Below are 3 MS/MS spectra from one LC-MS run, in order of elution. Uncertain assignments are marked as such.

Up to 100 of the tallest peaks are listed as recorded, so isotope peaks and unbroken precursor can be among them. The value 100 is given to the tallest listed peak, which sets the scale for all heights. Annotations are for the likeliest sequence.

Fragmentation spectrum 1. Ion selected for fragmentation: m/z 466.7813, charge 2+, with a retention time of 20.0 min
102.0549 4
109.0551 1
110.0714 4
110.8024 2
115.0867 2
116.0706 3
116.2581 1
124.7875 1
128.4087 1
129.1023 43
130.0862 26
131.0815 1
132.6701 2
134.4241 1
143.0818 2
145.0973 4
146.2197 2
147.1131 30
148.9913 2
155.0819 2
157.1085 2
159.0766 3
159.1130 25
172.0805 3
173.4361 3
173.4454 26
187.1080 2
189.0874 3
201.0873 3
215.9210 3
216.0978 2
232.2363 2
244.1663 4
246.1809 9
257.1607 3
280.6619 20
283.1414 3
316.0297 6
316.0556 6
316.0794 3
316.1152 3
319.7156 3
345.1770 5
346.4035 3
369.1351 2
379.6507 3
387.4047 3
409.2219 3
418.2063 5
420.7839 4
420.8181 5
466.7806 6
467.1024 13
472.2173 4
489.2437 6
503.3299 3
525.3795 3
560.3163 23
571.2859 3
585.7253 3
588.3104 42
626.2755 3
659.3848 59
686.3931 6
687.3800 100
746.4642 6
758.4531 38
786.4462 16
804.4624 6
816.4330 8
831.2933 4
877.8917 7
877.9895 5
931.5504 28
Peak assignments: 129.1023 [y1-H2O], 130.0862 [y1-NH3], 147.1131 [y1], 246.1809 [y2], 418.2063 [b4], 466.7806 [precursor++], 472.2173 [b5-NH3], 489.2437 [b5], 560.3163 [a6], 571.2859 [b6-NH3], 588.3104 [b6], 659.3848 [a7], 687.3800 [b7], 758.4531 [a8], 786.4462 [b8]
Call: SSSRAVVVK, probability 90%
Modifications: none
Chemical formula: C39H73N13O13
Precursor mass error: +3.2 ppm
Intensity explained: 59%
Bond coverage: 5 of 8
Stretches of unproven order: S1-R4

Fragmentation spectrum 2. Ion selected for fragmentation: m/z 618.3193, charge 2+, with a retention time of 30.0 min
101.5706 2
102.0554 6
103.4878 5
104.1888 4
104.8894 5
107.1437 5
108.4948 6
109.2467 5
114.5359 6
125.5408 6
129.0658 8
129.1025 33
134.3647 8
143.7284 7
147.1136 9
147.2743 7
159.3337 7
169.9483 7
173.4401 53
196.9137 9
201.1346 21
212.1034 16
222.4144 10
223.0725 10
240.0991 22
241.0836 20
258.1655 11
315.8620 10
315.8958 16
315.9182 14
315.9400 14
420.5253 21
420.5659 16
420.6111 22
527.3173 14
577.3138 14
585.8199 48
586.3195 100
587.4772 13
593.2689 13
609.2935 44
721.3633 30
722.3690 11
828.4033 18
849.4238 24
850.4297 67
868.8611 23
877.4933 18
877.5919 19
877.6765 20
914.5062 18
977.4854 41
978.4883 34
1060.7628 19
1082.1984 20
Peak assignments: -
Call: unknown

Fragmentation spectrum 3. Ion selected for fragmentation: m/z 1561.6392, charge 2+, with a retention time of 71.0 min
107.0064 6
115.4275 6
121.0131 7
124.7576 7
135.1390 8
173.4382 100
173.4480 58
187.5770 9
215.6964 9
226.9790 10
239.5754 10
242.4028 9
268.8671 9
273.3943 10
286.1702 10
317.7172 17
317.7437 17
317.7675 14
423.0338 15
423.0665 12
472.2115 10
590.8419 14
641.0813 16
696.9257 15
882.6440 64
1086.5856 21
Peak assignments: -
Call: not identified

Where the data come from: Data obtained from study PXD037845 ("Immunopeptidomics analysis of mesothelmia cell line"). The biological source of the sample is Homo sapiens. No enzymatic digestion preceded the measurement of these peptides. Acquisition was done on Orbitrap Fusion.